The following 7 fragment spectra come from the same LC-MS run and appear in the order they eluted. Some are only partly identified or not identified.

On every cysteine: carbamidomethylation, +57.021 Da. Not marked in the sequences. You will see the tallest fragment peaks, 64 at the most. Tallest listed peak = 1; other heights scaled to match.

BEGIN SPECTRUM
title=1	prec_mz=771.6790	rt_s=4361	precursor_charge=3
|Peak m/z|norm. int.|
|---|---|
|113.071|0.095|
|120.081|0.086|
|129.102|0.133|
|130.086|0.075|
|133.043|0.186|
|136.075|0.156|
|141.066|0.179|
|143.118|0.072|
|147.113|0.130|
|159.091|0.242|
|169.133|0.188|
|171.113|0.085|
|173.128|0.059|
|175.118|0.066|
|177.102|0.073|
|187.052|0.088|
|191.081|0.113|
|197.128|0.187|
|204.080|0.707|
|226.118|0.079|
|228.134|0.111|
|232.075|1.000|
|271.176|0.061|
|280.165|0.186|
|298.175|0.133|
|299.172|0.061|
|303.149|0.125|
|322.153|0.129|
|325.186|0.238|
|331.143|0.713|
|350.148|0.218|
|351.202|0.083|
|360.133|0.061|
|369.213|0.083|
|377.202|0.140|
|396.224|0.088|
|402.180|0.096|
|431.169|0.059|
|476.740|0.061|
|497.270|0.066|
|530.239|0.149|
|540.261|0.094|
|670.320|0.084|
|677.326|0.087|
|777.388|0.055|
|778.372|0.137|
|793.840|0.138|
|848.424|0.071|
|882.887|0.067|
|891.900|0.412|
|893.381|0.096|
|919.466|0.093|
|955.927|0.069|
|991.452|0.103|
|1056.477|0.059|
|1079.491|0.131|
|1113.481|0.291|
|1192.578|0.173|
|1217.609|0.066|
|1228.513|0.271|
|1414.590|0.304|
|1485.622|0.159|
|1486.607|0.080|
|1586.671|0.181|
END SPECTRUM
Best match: CAVAGAPVTAWDGYDTHYTEK as its M+1 isotope (99%)
Calculated mass: 2311.0215 Da; Neutral mass: 2312.015 Da (M+1 peak); Order taken from the database: C1-A2, G5-A6, P7-V8, G13-D15, T19-E20
Fragment matches: 129.10 [y1-H2O]; 130.09 [y1-NH3]; 133.04 [a1]; 136.08 [immonium Y]; 143.12 [AV-CO internal]; 147.11 [y1]; 159.09 [immonium W]; 169.13 [PV-CO internal]; 171.11 [AV internal]; 197.13 [PV internal]; 204.08 [a2]; 226.12 [GAP internal]; 228.13 [VAG internal]; 232.08 [b2]; 280.17 [PVT-H2O internal]; 298.18 [PVT internal]; 299.17 [AVAG internal]; 303.15 [a3]; 325.19 [GAPV internal]; 331.14 [b3]; 369.21 [APVT internal]; 377.20 [y3]; 402.18 [b4]; 530.24 [b6]; 540.26 [y4]; 670.32 [PVTAWD internal]; 677.33 [y5]; 778.37 [y6]; 793.84 [y13++]; 882.89 [y15-H2O++]; 891.90 [y15++]; 955.93 [y17++]; 991.45 [y18++]; 1113.48 [y9]; 1228.51 [y10]; 1414.59 [y11]; 1485.62 [y12]; 1586.67 [y13]

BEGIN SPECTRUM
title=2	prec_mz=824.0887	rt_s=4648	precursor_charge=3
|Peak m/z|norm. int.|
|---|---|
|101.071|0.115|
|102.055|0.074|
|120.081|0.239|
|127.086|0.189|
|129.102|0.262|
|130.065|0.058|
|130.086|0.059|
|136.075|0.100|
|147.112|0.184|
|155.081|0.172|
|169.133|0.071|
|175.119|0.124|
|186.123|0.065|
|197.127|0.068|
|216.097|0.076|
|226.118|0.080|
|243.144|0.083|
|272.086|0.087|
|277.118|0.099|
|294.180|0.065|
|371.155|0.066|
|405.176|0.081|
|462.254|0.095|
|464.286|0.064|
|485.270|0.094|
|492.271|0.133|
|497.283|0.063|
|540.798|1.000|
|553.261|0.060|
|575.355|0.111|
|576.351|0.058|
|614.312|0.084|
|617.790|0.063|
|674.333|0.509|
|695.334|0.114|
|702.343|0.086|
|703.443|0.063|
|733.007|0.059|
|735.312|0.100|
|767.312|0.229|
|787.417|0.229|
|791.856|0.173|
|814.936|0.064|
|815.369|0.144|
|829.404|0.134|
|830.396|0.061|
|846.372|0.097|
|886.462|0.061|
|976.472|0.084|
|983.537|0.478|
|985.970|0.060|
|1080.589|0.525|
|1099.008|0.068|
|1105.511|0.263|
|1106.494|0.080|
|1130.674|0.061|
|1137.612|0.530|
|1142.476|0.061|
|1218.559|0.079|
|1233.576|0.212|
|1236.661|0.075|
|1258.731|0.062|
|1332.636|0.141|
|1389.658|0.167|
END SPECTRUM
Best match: NKLEESQFEQVGPPVLPDESVK as its M+1 isotope (99%)
Calculated mass: 2468.2435 Da; Source protein: PWWP domain-containing protein (AXG93_3437s1170, A0A176VZ24); Taxon: Marchantia polymorpha; Neutral mass: 2469.244 Da (M+1 peak); Order taken from the database: N1-K2, L3-E4, S6-Q7, P14-V15, P17-D18, E19-V21
Fragment matches: 101.07 [immonium Q]; 102.06 [immonium E]; 120.08 [immonium F]; 127.09 [GP-CO internal]; 129.10 [y1-H2O]; 130.09 [y1-NH3]; 147.11 [y1]; 155.08 [GP internal]; 169.13 [PV-CO internal]; 197.13 [PV internal]; 216.10 [SQ internal]; 226.12 [b2-NH3]; 243.14 [b2]; 277.12 [FE internal]; 294.18 [PPV internal]; 405.18 [QFE internal]; 462.25 [y4]; 485.27 [b4]; 492.27 [y9++]; 540.80 [y10++]; 553.26 [b9++]; 614.31 [b5]; 674.33 [y6]; 695.33 [b12++]; 787.42 [y7]; 829.40 [b7]; 976.47 [b8]; 983.54 [y9]; 1080.59 [y10]; 1105.51 [b9]; 1137.61 [y11]; 1233.58 [b10]; 1332.64 [b11]; 1389.66 [b12]

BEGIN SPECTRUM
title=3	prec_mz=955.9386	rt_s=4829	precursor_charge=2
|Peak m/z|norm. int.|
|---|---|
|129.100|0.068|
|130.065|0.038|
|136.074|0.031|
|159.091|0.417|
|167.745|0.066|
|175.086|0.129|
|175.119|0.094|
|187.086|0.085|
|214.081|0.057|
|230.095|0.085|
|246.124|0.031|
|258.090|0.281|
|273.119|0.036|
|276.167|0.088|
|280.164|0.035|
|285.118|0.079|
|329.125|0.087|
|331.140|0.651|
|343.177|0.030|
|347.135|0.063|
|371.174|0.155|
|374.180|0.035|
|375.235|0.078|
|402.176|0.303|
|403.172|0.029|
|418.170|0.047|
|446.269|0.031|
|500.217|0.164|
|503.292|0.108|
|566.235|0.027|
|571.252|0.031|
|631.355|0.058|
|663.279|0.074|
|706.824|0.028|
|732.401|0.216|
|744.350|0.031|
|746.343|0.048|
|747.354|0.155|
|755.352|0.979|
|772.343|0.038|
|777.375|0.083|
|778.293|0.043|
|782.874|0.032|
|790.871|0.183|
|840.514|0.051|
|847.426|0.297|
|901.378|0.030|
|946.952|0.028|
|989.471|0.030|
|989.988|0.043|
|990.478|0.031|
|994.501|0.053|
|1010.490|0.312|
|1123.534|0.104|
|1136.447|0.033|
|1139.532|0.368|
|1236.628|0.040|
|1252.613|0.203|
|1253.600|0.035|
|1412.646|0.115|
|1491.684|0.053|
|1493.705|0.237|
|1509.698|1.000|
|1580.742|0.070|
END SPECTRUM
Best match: no peptide assigned
Neutral mass: 1909.863 Da

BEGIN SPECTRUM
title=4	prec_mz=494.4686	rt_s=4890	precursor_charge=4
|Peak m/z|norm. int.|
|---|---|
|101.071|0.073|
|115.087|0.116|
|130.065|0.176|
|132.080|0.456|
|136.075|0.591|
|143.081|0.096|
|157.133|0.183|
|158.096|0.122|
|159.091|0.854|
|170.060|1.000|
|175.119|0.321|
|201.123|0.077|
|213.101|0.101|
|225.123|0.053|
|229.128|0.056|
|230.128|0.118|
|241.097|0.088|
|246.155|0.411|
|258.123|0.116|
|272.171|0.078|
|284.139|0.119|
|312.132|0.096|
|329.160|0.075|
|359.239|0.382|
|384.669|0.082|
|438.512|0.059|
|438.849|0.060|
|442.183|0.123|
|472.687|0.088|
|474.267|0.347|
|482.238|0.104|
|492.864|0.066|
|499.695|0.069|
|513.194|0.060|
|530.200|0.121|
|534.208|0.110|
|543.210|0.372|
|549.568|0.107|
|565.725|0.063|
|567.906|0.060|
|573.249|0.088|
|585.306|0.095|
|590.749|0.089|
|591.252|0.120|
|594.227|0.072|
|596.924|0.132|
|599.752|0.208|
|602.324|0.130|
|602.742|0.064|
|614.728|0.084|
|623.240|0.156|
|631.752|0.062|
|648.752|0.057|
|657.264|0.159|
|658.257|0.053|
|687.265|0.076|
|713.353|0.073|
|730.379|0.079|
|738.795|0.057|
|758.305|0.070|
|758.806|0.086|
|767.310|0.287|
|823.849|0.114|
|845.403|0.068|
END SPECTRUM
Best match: WAALGYDISDDQQDIAR with a calcium ion in place of two protons (+37.947 Da) (unlocalised) (90%)
Neutral mass: 1973.845 Da
Fragment matches: 101.07 [immonium Q]; 115.09 [AA-CO internal]; 136.08 [immonium Y]; 143.08 [AA internal]; 159.09 [immonium W]; 175.12 [y1]; 201.12 [IS internal]; 229.13 [y2-NH3]; 230.13 [a2]; 246.16 [y2]; 258.12 [b2]; 329.16 [b3]; 359.24 [y3]; 474.27 [y4]; 499.70 [y8++]; 534.21 [y9-H2O++]; 543.21 [y9++]; 590.75 [y10-H2O++]; 591.25 [y10-H2O++ M+1]; 599.75 [y10++]; 602.32 [y5]; 648.75 [y11-NH3++]; 657.26 [y11++]; 713.35 [y6-NH3]; 730.38 [y6]; 738.80 [y12++]; 758.31 [y13-H2O++]; 758.81 [y13-H2O++ M+1]; 767.31 [y13++]; 823.85 [y14++]; 845.40 [y7]

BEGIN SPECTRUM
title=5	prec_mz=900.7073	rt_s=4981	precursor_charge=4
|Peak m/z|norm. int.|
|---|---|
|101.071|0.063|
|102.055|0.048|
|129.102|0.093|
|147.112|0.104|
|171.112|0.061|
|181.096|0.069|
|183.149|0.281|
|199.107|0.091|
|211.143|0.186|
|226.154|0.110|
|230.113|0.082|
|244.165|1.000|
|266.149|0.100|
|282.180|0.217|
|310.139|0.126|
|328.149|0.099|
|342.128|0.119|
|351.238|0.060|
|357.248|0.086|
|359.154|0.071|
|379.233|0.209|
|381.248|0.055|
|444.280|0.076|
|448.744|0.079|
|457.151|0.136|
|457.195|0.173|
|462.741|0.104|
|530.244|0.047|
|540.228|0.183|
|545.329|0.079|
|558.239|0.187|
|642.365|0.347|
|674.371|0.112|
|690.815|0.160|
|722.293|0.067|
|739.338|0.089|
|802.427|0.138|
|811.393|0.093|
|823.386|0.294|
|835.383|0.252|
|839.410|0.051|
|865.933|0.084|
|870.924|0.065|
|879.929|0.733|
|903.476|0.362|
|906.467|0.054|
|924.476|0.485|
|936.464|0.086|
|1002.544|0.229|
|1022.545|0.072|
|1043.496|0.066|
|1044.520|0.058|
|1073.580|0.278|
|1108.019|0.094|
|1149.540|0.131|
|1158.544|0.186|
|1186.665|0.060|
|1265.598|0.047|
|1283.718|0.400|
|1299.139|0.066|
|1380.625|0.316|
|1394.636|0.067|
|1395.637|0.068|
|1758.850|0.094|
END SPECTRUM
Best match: HDKETSLLPEDDPPAIPTEETPIAVTQETSIPK as its M+1 isotope (99%)
Calculated mass: 3597.7938 Da; Source protein: Uncharacterized protein (AXG93_2381s1380, A0A176VQ56); Taxon: Marchantia polymorpha; Neutral mass: 3598.800 Da (M+1 peak); Order taken from the database: H1-L7, P9-D11, P14-A15, P17-E19
Fragment matches: 101.07 [immonium Q]; 102.06 [immonium E]; 129.10 [y1-H2O]; 147.11 [y1]; 171.11 [AV internal]; 181.10 [PT-H2O internal]; 183.15 [LP-CO internal]; 199.11 [PT internal]; 211.14 [LP internal]; 226.15 [y2-H2O]; 230.11 [TQ internal]; 244.17 [y2]; 266.15 [PPA internal]; 282.18 [PAI internal]; 310.14 [DPP internal]; 328.15 [PTE internal]; 342.13 [PED internal]; 357.25 [y3]; 359.15 [TQE internal]; 379.23 [PPAI internal]; 381.25 [PIAV internal]; 444.28 [y4]; 457.20 [PTEE internal]; 462.74 [b8++]; 545.33 [y5]; 558.24 [PTEET internal]; 642.37 [y12++]; 674.37 [y6]; 690.82 [b12++]; 739.34 [b13++]; 802.43 [y7]; 811.39 [b7]; 823.39 [b15++]; 870.92 [b16-H2O++]; 879.93 [b16++]; 903.48 [y8]; 906.47 [b8-H2O]; 924.48 [b8]; 1002.54 [y9]; 1043.50 [b19++]; 1073.58 [y10]; 1108.02 [b20++]; 1149.54 [b21-H2O++]; 1158.54 [b21++]; 1186.67 [y11]; 1265.60 [b11]; 1283.72 [y12]; 1299.14 [b24++]; 1380.63 [b12]; 1758.85 [b16]

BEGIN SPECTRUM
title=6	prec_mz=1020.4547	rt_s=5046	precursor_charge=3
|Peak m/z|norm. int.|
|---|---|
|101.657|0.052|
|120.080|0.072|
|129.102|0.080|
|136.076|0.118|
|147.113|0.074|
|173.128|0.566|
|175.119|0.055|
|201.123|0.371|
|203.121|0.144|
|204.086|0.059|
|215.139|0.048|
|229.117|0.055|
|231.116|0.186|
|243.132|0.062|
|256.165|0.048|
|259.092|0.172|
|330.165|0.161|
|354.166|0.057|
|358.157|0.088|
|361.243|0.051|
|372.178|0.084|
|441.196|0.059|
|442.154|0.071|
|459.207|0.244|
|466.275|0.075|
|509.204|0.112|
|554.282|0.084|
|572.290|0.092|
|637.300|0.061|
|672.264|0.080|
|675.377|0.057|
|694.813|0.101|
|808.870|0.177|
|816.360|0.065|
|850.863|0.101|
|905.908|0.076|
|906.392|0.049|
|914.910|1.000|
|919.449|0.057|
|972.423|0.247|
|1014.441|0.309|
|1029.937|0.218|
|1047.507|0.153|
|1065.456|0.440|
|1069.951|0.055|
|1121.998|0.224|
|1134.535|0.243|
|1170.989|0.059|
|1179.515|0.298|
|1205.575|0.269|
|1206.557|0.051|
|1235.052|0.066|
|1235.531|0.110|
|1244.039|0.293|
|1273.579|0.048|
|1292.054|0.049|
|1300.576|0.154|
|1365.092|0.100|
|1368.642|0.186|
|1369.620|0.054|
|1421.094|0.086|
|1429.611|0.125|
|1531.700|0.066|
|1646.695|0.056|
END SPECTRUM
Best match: TVEELEDLADDPDLDDDRFMEEYRK as its M+1 isotope (99%)
Calculated mass: 3057.3397 Da; Source protein: Phosducin domain-containing protein (AXG93_2789s1220, A0A176W9W9); Taxon: Marchantia polymorpha; Neutral mass: 3058.342 Da (M+1 peak); Order taken from the database: T1-V2, P12-D13, L14-D15, D17-E22, Y23-R24
Fragment matches: 120.08 [immonium F]; 129.10 [y1-H2O]; 136.08 [immonium Y]; 147.11 [y1]; 173.13 [a2]; 201.12 [b2]; 215.14 [EL-CO internal]; 229.12 [VE internal]; 243.13 [EL internal]; 259.09 [EE internal]; 330.17 [b3]; 354.17 [y5-NH3++]; 358.16 [VEE internal]; 372.18 [EEL internal]; 441.20 [b4-H2O]; 459.21 [b4]; 466.28 [y3]; 554.28 [b5-H2O]; 572.29 [b5]; 637.30 [y9++]; 694.81 [y10++]; 808.87 [y12++]; 816.36 [b7]; 905.91 [y14-H2O++]; 906.39 [y14-NH3++]; 914.91 [y14++]; 972.42 [y15++]; 1014.44 [p-NH3+++]; 1029.94 [y16++]; 1065.46 [y17++]; 1122.00 [y18++]; 1170.99 [y19-NH3++]; 1179.52 [y19++]; 1235.53 [y20-NH3++]; 1244.04 [y20++]; 1292.05 [y21-NH3++]; 1300.58 [y21++]; 1365.09 [y22++]; 1421.09 [y23-NH3++]; 1429.61 [y23++]

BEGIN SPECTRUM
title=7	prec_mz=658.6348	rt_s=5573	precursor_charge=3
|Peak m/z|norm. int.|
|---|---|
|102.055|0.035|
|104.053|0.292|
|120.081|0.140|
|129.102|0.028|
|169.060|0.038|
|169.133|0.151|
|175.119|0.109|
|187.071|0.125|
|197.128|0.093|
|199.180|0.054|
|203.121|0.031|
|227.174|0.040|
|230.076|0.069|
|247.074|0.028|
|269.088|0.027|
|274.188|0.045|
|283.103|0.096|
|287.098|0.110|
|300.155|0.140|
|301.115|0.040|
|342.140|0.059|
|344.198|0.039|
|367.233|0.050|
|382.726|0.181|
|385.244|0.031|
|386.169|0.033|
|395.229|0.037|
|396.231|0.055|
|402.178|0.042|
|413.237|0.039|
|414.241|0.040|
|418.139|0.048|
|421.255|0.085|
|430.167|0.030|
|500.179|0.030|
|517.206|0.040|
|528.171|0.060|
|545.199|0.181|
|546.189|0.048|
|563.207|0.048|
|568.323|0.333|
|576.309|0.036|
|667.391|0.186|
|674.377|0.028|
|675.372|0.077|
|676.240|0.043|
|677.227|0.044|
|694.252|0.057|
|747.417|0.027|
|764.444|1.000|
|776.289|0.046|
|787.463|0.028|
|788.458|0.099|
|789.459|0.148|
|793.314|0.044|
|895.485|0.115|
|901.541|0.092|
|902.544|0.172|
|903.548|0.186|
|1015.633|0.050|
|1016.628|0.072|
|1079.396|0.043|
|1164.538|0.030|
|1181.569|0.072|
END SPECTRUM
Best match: EGNFDMVGNN(+0.98)MPVFFVR (60%); or EGNFDMVGN(+0.98)NMPVFFVR (35%)
The fragments leave the site open.
Neutral mass: 1972.883 Da
Fragment matches for the leading candidate: 102.06 [a1]; 104.05 [immonium M]; 120.08 [immonium F]; 169.06 [b2-H2O]; 169.13 [PV-CO internal]; 175.12 [y1]; 187.07 [b2]; 197.13 [PV internal]; 230.08 [NN(+0.98) internal]; 247.07 [DM internal]; 274.19 [y2]; 283.10 [b3-H2O]; 287.10 [GNN(+0.98) internal]; 301.12 [b3]; 344.20 [PVF internal]; 382.73 [y6++]; 386.17 [VGNN(+0.98) internal]; 402.18 [MVGN internal]; 418.14 [GNN(+0.98)M internal]; 421.26 [y3]; 430.17 [b4-H2O]; 545.20 [b5-H2O]; 546.19 [b5-NH3]; 563.21 [b5]; 568.32 [y4]; 667.39 [y5]; 676.24 [b6-H2O]; 677.23 [b6-NH3]; 694.25 [b6]; 747.42 [y6-NH3]; 764.44 [y6]; 776.29 [b7-NH3]; 793.31 [b7]; 895.49 [y7]; 1079.40 [b10]; 1164.54 [y10-NH3]; 1181.57 [y10]

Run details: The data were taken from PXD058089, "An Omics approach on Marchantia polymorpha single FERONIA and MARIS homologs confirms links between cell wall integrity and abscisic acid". Taxonomy: Marchantia polymorpha. Sample details: run type: fraction series; material: thallus with rhizoids; pooled conditions: Tak-1, Tak-2, Mpfer-1, Mpmri-1; extract: strong cation exchange fractionation; fraction: SCX fraction 7. Proteins were proteolysed with trypsin. Spectra were recorded on Q Exactive Plus using HCD fragmentation.